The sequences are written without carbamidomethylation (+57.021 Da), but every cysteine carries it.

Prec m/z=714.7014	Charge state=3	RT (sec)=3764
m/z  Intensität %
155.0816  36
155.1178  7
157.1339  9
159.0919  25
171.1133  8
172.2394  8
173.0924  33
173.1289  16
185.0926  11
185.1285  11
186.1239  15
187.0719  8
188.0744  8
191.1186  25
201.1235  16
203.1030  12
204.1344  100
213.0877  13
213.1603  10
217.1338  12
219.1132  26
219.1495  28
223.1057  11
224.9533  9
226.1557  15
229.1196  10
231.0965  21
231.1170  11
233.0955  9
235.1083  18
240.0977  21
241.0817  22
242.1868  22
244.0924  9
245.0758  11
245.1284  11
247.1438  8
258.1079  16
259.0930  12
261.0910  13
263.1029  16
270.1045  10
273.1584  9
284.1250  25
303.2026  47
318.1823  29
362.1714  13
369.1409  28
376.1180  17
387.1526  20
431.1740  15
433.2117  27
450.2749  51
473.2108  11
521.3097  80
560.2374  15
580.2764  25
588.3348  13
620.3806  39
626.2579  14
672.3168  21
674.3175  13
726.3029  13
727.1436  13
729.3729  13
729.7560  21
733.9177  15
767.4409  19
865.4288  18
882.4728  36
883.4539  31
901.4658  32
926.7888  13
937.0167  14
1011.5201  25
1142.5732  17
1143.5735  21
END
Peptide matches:
1) ATEEQLKTVMEN[Deamidated]FVAFVGK (0.99)
Monoisotopic mass: 2141.0715 Da | Intensity explained: 75% | Measured neutral mass: 2141.082 Da | Stretches of unproven order: A1-T2, Q5-L6, K7-T8, G18-K19
Fragment ions:
b2-H2O	155.0816
int VA	171.1133
b2	173.0924
int TV-CO	173.1289
y2-H2O	186.1239
int AF-CO	191.1186
int TV	201.1235
int TE-CO	203.1030
y2	204.1344
int TE-H2O	213.0877
int AF	219.1132
int FV-CO	219.1495
int TE	231.0965
int VM	231.1170
int ME-CO	233.0955
int N[Deamidated]F-CO	235.1083
int EQ-H2O	240.0977
int EE-H2O	241.0817
int LK	242.1868
int EN[Deamidated]	245.0758
int FV	247.1438
int EQ	258.1079
int EE	259.0930
int ME	261.0910
int N[Deamidated]F	263.1029
b3-H2O	284.1250
y3	303.2026
int FVA	318.1823
int N[Deamidated]FV	362.1714
int EEQ-H2O	369.1409
int MEN[Deamidated]	376.1180
int EEQ	387.1526
b4	431.1740
int N[Deamidated]FVA	433.2117
y4	450.2749
y5	521.3097
y6	620.3806
b6	672.3168
y7	767.4409
y8-NH3	865.4288
y8	882.4728
b8-H2O	883.4539
b8	901.4658
y9	1011.5201
y10	1142.5732
y10 isotope	1143.5735

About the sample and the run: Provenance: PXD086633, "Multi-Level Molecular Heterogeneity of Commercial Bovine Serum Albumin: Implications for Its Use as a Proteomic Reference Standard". The sample was obtained from Bos taurus. Recorded for this sample: material: commercial serum albumin preparation; commercial source: VWR; extract: reduced, carbamidomethylated, trypsin digest. Digestion protease: trypsin. Measured on Q Exactive (HCD).